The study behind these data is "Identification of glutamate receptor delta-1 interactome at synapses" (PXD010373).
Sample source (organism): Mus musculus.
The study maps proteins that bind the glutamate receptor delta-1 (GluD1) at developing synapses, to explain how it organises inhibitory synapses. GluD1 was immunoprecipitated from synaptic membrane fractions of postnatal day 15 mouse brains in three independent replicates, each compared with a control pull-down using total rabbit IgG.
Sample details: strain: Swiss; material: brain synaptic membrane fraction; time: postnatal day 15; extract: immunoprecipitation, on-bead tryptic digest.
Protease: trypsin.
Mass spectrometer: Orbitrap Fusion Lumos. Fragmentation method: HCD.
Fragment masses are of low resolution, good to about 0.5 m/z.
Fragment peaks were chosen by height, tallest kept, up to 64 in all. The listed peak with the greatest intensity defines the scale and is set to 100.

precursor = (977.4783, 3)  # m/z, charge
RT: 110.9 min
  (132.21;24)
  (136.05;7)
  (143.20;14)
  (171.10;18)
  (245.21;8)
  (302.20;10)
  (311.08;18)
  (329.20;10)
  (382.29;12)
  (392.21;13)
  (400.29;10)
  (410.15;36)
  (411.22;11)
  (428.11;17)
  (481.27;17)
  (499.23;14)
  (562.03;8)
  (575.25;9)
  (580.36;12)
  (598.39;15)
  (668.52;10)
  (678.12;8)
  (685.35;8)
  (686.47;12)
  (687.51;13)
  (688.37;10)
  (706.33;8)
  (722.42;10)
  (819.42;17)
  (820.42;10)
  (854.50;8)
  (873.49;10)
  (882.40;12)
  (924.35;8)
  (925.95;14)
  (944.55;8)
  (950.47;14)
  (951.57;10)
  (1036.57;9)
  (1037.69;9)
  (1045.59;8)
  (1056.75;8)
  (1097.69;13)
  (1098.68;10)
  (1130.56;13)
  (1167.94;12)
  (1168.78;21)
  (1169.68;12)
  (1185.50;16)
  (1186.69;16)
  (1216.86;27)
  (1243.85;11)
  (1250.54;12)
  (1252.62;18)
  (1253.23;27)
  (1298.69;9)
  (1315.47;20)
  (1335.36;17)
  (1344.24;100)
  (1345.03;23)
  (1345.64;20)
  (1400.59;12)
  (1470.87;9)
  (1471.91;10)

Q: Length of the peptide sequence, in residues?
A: 27 residues in total.

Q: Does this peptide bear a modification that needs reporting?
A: No, nothing to report.

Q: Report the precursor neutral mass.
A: 2929.413 Da [(m/z − 1.00728) × 3].

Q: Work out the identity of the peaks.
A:
  132.21 y(1) +L
  245.21 y(2) +L
  302.20 y(3) +G
  819.42 y(7)
  950.47 y(8) +M
  1097.69 y(9) +F
  1168.78 y(10) +A
  1216.86 y(21)²⁺
  1345.64 y(24)²⁺ +SVA
  329.20 b(4)
  428.11 b(5) +V
  499.23 b(6) +A
  598.39 b(7) +V
  685.35 b(8) +S
  686.47 b(14)²⁺
  1470.87 b(15) +V
  882.40 b(17)²⁺ +YE
  1056.75 b(20)²⁺ +AFM
  1185.50 b(22)²⁺ +KE
  1250.54 b(23)²⁺ +M
  1315.47 b(24)²⁺ +E
  1400.59 b(26)²⁺ +GL
  311.08 b(4)-H2O
  481.27 b(6)-H2O
  580.36 b(7)-H2O
  410.15 b(5)-H2O or y(7)²⁺
  136.05 imm. Y
  820.42 y(7) M+1
  951.57 y(8) M+1
  1098.68 y(9) M+1
  1169.68 y(10) M+1
  1471.91 b(15) M+1

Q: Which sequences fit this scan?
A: SGPSVAVSVQTKDDVYEAFMKEMEGLL
Match confidence: almost certain

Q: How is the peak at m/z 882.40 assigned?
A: At m/z 882.40 the ion is b(17)²⁺, which denotes the first 17 residues (SGPSVAVSVQTKDDVYE), charge 2+.

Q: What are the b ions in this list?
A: b4, b5, b6, b7, b8, b14, b15, b17, b20, b22, b23, b24 and b26.

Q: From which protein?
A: WW domain-binding protein 11 (Wbp11, Q923D5), residues 615 to 641.